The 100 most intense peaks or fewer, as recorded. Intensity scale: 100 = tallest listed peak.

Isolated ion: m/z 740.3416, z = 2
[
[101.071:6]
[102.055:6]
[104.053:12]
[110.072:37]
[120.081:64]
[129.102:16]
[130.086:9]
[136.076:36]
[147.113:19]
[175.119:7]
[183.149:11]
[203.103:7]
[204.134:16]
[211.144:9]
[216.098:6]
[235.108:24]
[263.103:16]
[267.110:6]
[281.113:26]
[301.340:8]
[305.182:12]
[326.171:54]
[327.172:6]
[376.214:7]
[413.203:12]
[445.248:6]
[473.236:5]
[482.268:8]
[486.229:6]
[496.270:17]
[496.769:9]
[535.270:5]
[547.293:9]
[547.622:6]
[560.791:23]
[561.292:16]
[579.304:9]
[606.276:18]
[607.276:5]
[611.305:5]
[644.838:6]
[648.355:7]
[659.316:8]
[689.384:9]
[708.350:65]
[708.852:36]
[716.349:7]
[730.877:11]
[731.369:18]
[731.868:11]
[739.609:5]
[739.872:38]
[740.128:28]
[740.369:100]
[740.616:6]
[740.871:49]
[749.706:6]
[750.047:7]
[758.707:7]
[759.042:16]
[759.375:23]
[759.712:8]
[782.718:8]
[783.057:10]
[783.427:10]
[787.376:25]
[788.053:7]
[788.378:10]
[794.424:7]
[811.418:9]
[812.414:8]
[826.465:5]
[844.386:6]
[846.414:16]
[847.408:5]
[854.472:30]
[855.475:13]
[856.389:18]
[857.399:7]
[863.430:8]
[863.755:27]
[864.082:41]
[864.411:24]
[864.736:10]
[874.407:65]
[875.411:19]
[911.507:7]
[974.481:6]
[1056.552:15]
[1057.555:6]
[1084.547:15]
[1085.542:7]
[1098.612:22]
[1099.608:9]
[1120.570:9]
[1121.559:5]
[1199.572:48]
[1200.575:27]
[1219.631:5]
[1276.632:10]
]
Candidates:
#1 LMREEGASPLDFD, probability 99%
Formula: C63H98N16O23S | Protein's organism: Mus musculus | Specificity: one end was not made by the enzyme
Annotation:
102.055  imm. E
104.053  imm. M
120.081  imm. F
216.098  internal-GAS
263.103  y2-H2O
281.113  y2
326.171  internal-PLD
327.172  internal-PLD+i
413.203  internal-SPLD
473.236  internal-PLDF
486.229  b9^2
606.276  y5
607.276  y5+i
659.316  b5
759.375  a7
787.376  b7
788.378  b7+i
846.414  a8
856.389  b8-H2O
857.399  b8-H2O+i
874.407  b8
875.411  b8+i
1056.552  a10
1057.555  a10+i
1084.547  b10
1085.542  b10+i
1199.572  b11
1200.575  b11+i

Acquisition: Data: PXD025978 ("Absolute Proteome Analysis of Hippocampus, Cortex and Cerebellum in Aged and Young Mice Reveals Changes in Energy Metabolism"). Sample: Mus musculus. Digested with trypsin. Data were collected with HCD fragmentation on Q Exactive HF.